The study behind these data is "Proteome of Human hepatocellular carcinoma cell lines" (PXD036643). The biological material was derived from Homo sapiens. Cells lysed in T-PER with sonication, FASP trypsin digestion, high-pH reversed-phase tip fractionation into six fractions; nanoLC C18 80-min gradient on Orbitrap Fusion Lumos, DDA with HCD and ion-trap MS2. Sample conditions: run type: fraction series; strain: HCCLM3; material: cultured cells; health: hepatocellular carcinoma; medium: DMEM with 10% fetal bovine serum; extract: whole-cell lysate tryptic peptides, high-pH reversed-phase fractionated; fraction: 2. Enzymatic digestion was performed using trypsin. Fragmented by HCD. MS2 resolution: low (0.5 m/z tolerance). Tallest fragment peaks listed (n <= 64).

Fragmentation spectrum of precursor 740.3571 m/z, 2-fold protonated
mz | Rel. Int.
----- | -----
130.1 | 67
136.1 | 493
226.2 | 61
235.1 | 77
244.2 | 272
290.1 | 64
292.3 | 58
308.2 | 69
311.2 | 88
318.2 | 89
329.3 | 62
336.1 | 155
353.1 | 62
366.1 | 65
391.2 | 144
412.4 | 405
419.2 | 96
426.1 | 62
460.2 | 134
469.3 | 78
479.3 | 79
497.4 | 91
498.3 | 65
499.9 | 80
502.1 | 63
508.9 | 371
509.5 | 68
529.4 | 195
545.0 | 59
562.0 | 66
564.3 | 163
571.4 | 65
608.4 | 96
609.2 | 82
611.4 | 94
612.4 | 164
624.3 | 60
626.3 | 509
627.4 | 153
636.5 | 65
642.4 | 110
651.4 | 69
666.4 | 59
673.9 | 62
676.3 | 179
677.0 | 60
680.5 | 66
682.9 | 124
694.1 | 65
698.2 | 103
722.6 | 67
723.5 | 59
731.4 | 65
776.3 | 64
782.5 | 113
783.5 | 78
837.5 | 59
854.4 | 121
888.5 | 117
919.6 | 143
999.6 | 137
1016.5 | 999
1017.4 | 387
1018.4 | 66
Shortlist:
1. N(+0.98)GYQPHRPPGGGGGK (high)
Modifications: deamidation on N1 | Elemental formula: C63H94N22O20 | Intensity explained: 57% | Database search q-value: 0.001 | Taxon: Homo sapiens | Neutral mass: 1478.700 Da
Matched peaks: 130.1: y(1)-NH3+; 136.1: imm Y; 244.2: y(3)-NH3+; 308.2: a(3)+; 318.2: y(4)+ or b(3)-H2O+; 336.1: b(3)+; 460.2: y(10)++; 508.9: y(11)++; 529.4: y(7)+; 608.4: y(8)-H2O+; 626.3: y(8)+; 627.4: y(8)+ 13C; 682.9: y(14)++; 698.2: b(6)+; 731.4: precursor-H2O++; 782.5: y(9)+; 837.5: b(7)-NH3+; 854.4: b(7)+; 919.6: y(10)+; 999.6: y(11)-NH3+; 1016.5: y(11)+; 1017.4: y(11)+ 13C